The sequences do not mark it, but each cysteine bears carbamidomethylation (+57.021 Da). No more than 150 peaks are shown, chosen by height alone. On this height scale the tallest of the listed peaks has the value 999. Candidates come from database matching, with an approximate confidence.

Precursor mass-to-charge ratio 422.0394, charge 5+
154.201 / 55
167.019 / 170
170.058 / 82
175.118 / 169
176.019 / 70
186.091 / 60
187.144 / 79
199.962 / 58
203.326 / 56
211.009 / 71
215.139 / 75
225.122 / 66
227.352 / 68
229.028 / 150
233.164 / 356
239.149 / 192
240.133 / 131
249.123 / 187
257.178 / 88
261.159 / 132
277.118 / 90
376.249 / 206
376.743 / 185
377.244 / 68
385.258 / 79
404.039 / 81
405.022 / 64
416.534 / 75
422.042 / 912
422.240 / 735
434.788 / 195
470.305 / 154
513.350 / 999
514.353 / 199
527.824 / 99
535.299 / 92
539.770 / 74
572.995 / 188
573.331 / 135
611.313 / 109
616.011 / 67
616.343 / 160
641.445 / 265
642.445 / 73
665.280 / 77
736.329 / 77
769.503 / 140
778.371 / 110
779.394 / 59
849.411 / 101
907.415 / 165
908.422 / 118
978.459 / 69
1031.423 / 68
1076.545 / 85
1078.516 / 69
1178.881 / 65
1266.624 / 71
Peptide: LFEITREYDAVQKPLKR
Confidence: secure, 99%
Close rivals: none close
Chemical formula: C96H156N26O27
Theoretical neutral mass: 2105.1633 Da
Mass error: -1.3 ppm
Explained intensity: 65%
Cleavages seen: 10 of 16
Residues the ladder does not order: L1-F2, T5-Y8, P14-K16
Assignments: 175.118 -> y1 +R, 513.350 -> y4 +PLK, 257.178 -> y4^2+, 641.445 -> y5 +K, 769.503 -> y6 +Q, 385.258 -> y6^2+, 434.788 -> y7^2+ +V, 470.305 -> y8^2+ +A, 527.824 -> y9^2+ +D, 535.299 -> y13^3+, 572.995 -> y14^3+ +I, 616.011 -> y15^3+ +E, 261.159 -> b2 +LF, 376.743 -> y6-17^2+, 233.164 -> a2, 422.042 -> p^5+, 187.144 -> int IT-28, 215.139 -> int IT, 249.123 -> int FE-28, 277.118 -> int FE, 377.244 -> y6-17^2+ iso1, 422.240 -> p^5+ iso1, 514.353 -> y4 iso1, 573.331 -> y14^3+ iso1, 642.445 -> y5 iso1

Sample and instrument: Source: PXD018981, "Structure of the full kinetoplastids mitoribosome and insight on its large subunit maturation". Species listed for the study: Leishmania tarentolae and Trypanosoma cruzi cruzi. The enzyme used for digestion was trypsin. The mass spectrometer used for acquisition was Q Exactive.